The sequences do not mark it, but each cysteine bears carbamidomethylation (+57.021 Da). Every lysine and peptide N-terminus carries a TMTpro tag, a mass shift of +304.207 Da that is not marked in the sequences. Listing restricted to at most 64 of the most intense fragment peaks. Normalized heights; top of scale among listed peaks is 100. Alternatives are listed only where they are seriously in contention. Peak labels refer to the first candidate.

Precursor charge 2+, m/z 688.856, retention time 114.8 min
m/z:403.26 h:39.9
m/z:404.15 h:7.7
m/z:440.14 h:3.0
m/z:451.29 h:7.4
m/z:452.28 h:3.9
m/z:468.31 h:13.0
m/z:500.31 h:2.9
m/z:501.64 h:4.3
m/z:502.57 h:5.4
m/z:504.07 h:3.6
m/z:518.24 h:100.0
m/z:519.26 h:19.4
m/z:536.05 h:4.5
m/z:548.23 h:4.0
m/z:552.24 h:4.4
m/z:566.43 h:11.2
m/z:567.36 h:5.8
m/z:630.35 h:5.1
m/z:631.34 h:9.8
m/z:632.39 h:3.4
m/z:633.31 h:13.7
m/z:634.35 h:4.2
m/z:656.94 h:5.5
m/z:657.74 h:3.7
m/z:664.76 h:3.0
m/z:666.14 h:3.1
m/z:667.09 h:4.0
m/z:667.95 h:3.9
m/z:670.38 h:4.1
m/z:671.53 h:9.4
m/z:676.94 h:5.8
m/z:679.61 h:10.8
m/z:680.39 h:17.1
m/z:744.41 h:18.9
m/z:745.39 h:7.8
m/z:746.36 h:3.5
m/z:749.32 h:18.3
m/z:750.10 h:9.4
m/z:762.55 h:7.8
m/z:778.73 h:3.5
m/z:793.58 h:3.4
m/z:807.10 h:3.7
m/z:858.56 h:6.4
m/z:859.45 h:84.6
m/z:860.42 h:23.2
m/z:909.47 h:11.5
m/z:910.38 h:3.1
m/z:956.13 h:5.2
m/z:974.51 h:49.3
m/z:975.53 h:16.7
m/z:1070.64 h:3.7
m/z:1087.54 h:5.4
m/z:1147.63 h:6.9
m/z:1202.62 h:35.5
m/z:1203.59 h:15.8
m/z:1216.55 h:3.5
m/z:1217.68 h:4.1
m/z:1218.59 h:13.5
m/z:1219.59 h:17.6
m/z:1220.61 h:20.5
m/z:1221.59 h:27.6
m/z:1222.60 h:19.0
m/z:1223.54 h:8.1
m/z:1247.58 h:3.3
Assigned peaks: y3 at 403.26; y4 at 518.24; y5 at 633.31; y7 at 909.47; b1 at 468.31; b2 at 631.34; b3 at 744.41; b4 at 859.45; b5 at 974.51; b6 at 1087.54; b7 at 1202.62; y4-H2O at 500.31; b6-NH3 at 1070.64; y3 isotope at 404.15; y4 isotope at 519.26; b2 isotope at 632.39; y5 isotope at 634.35; b3 isotope at 745.39; b4 isotope at 860.42; y7 isotope at 910.38; b5 isotope at 975.53; b7 isotope at 1203.59
Peptide: YYLN[Deamidated]DLDR (0.99)
PTMs: deamidation on N4
Elemental formula: C56[13C]7H94N12[15N]2O20
Theoretical neutral mass: 1375.6944 Da
Share of listed intensity explained: 61%
Bond coverage: 7 of 7
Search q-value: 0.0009
Order not fixed by the main ion series: none

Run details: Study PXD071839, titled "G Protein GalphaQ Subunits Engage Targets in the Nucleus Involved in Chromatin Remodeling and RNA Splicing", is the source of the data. The biological material was derived from Homo sapiens. Recorded for this sample: strain: HEK293A; material: cells; extract: streptavidin pulldown of biotinylated proteins; multiplexed conditions: Galphaq(Q209L)-TurboID, Galphaq(wild type)-TurboID, TurboID-CaaX control. enzyme=trypsin. Instrument = Orbitrap Fusion; fragmentation = CID. MS2 resolution: low (0.5 m/z tolerance).